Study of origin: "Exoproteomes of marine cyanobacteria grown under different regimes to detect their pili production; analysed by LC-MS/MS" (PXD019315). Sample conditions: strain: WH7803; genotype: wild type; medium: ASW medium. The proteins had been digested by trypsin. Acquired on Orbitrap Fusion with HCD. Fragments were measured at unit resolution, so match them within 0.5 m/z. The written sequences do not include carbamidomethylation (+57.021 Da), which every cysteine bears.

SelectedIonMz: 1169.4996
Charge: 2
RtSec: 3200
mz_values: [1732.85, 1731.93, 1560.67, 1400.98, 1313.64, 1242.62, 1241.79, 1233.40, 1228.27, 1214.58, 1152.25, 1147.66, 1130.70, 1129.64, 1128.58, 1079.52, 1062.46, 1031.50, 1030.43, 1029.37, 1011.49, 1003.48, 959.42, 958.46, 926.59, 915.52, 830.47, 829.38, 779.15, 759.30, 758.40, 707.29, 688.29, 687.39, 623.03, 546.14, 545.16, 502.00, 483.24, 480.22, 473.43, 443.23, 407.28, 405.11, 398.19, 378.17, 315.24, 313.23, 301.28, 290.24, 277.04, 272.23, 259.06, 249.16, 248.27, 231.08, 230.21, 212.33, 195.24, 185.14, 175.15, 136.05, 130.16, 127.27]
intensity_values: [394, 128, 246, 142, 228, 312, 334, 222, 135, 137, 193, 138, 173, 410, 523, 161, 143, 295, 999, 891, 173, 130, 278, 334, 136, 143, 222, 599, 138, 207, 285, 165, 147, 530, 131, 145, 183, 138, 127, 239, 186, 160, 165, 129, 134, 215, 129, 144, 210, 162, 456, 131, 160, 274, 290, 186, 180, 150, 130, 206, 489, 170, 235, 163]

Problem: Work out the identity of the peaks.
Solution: y1+ at 175.15 | y2+ at 290.24 | y5+ at 687.39 | y6+ at 758.40 | y7+ at 829.38 | y8+ at 958.46 | y9+ at 1029.37 | y10+ at 1128.58 | y11+ at 1241.79 | y16+ at 1731.93 | b2+ at 277.04 | b3+ at 378.17 | y2-H2O+ at 272.23 | y9-H2O+ at 1011.49 | b2-H2O+ at 259.06 | Imm-Y at 136.05 | y5+ 13C at 688.29 | y7+ 13C at 830.47 | y10+ 13C at 1129.64 | y11+ 13C at 1242.62

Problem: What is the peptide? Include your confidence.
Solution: M(ox)ETTQGDCSALVAEAASYFDR
ID confidence: high, 99%

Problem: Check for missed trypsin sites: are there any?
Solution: Missed cleavages: none.

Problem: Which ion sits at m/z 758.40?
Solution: m/z: 758.40 | Ion: y6+ | Description: the last 6 residues (ASYFDR), charge 1+